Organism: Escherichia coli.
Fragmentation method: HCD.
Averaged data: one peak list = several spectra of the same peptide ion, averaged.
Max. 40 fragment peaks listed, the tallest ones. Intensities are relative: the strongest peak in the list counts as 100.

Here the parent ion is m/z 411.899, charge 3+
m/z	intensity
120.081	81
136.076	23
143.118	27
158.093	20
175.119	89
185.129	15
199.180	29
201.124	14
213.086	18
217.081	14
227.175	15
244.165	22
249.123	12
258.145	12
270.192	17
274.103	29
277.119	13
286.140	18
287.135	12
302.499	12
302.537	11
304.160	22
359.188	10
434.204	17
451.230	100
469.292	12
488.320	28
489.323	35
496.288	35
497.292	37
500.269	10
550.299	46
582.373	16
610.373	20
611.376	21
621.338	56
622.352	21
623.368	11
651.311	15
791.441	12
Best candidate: LITDGLAVFER [0.99]
Chemical formula: C56H92N14O17
Theoretical neutral mass: 1232.6765 Da
Peak assignments:
m/z 120.081: imm. F
m/z 158.093: y1-NH3
m/z 175.119: y1
m/z 185.129: int(LA)
m/z 199.180: a2
m/z 217.081: int(TD)
m/z 227.175: b2
m/z 249.123: int(FE-CO)
m/z 274.103: int(TDG)
m/z 277.119: int(FE)
m/z 286.140: int(DGL)
m/z 287.135: y2-NH3
m/z 304.160: y2
m/z 434.204: y3-NH3
m/z 451.230: y3
m/z 500.269: b5
m/z 550.299: y4
m/z 621.338: y5
m/z 622.352: y5 iso1
m/z 791.441: y7